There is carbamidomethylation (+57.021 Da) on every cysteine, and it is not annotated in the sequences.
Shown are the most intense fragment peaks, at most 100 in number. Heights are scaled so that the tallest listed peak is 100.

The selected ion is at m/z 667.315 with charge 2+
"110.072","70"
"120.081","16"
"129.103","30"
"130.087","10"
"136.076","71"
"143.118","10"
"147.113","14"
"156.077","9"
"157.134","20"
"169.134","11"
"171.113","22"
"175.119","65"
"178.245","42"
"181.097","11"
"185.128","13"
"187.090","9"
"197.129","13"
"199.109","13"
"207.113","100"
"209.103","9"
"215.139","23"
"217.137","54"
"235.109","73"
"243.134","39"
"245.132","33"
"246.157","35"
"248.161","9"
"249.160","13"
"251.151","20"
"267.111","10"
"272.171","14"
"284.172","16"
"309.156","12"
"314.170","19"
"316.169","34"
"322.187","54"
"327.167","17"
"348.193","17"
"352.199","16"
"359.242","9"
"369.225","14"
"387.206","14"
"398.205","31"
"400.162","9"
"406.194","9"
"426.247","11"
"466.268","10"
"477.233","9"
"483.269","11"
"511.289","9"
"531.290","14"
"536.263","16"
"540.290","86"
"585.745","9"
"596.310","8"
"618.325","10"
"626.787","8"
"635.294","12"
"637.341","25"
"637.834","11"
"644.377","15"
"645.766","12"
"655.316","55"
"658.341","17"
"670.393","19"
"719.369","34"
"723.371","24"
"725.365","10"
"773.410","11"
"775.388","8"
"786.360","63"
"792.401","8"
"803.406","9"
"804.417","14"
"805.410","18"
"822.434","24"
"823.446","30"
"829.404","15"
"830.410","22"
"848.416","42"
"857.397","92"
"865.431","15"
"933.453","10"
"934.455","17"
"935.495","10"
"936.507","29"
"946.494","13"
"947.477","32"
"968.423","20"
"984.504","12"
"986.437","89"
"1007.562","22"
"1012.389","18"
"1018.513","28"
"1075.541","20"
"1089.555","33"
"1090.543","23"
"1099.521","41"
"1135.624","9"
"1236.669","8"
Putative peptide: AYLEAMN[+0.9840]GGGPPR
Match probability: 0.99
Calculated mass: 1332.6132 Da
Intensity explained: 37%
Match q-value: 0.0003
Precursor neutral mass: 1332.615 Da
Order taken from the database: A1-Y2
Ions assigned: 136.076 -> imm(Y); 175.119 -> y1; 207.113 -> a2; 235.109 -> b2; 272.171 -> y2; 309.156 -> GGPP internal; 314.170 -> LEA internal; 348.193 -> b3; 352.199 -> y3-NH3; 369.225 -> y3; 426.247 -> y4; 477.233 -> b4; 483.269 -> y5; 540.290 -> y6; 655.316 -> y7; 786.360 -> y8; 857.397 -> y9; 968.423 -> y10-H2O; 986.437 -> y10; 1099.521 -> y11

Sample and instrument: Organism: Moorella thermoacetica ATCC 39073. Conditions of this sample: strain: ATCC 39073. Digestion protease: trypsin. Mass spectrometer: Orbitrap Fusion Lumos. Fragmentation method: HCD.